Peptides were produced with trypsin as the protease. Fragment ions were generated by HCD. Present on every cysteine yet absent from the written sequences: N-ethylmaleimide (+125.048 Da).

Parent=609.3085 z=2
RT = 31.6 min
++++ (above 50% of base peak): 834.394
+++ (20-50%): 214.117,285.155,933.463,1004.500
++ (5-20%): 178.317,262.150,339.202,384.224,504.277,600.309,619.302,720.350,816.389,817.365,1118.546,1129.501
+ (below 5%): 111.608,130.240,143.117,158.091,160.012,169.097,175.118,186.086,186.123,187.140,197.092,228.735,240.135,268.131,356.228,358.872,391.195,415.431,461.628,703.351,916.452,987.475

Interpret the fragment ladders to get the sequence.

The precursor appears at m/z 609.3085 with charge 2+; its neutral mass is 1216.602 Da.

y ladder as read from the C-terminus, with water plus a proton (19.018) as the base:
y1 175.118: +156.100 = R
y2 262.150: +87.032 = S
y3 391.195: +129.045 = E
y4 504.277: +113.082 = L/I
y5 619.302: +115.025 = D
y6 720.350: +101.048 = T
y7 834.394: +114.044 = N
y8 933.463: +99.069 = V
y9 1004.500: +71.037 = A
y10 1118.546: +114.046 = N
From the final y ion to the whole peptide (MH+): 99.06 = V

Reading from the N-terminal end, the b series starts at a proton (1.007):
b2 214.117: +213.110 = a mass that would fit G + R, or N + V
b3 285.155: +71.038 = A
b4 384.224: +99.069 = V

The sequence assigned to this spectrum is VNAVNTDIESR, and its computed mass is 1216.605 Da. Caveat: nothing in these steps tells L from I.

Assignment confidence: 99%
Peaks accounted for:
834.39,y7
1004.50,y9
285.16,b3
214.12,b2
933.46,y8
720.35,y6
619.30,y5
504.28,y4
1118.55,y10
817.37,y7-NH3
600.31,precursor-H2O(2+)
816.39,y7-H2O
262.15,y2
384.22,b4
391.20,y3
197.09,b2-NH3
186.09,internal NA
175.12,y1
356.23,a4
186.12,a2
987.48,y9-NH3
158.09,y1-NH3
268.13,b3-NH3